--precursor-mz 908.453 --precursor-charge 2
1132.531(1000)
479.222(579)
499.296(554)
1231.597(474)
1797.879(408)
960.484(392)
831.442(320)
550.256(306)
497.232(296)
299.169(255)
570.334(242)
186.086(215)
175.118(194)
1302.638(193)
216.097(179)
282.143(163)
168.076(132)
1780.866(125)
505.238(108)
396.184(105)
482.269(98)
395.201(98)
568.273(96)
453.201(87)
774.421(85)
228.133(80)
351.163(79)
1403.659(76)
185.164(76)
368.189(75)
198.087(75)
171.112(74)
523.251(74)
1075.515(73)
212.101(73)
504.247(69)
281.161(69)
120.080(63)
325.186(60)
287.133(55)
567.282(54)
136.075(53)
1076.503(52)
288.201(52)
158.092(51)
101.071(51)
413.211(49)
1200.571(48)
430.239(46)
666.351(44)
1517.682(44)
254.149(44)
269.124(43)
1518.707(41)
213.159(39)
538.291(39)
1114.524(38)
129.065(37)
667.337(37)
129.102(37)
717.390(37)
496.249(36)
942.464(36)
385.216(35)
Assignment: QGLNTAVGDEGGFAPNLR
Est. probability: 99%
Mods: none
Molecular formula: C77H122N24O27
Calculated monoisotopic mass: 1814.8911 Da
Matched intensity: 70%
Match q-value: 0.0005
Fragment annotation:
101.071 → a1
120.080 → immonium F
158.092 → a2
168.076 → b2-H2O
171.112 → int(GL)
175.118 → y1
186.086 → b2
198.087 → int(NT-H2O)
212.101 → int(PN)
216.097 → int(NT)
228.133 → int(LN)
269.124 → int(NTA-H2O)
281.161 → b3-H2O
282.143 → b3-NH3
287.133 → int(NTA)
288.201 → y2
299.169 → b3
325.186 → int(PNL)
385.216 → y3-NH3
395.201 → b4-H2O
396.184 → b4-NH3
413.211 → b4
482.269 → y4-NH3
496.249 → b5-H2O
497.232 → b5-NH3
499.296 → y4
567.282 → b6-H2O
568.273 → b6-NH3
570.334 → y5
666.351 → b7-H2O
667.337 → b7-NH3
774.421 → y7
831.442 → y8
960.484 → y9
1075.515 → y10
1114.524 → y11-H2O
1132.531 → y11
1231.597 → y12
1302.638 → y13

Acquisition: The proteins underwent trypsin digestion. These spectra were measured on Q Exactive. Fragment peaks have been charge-reduced to 1+ wherever their charge could be determined.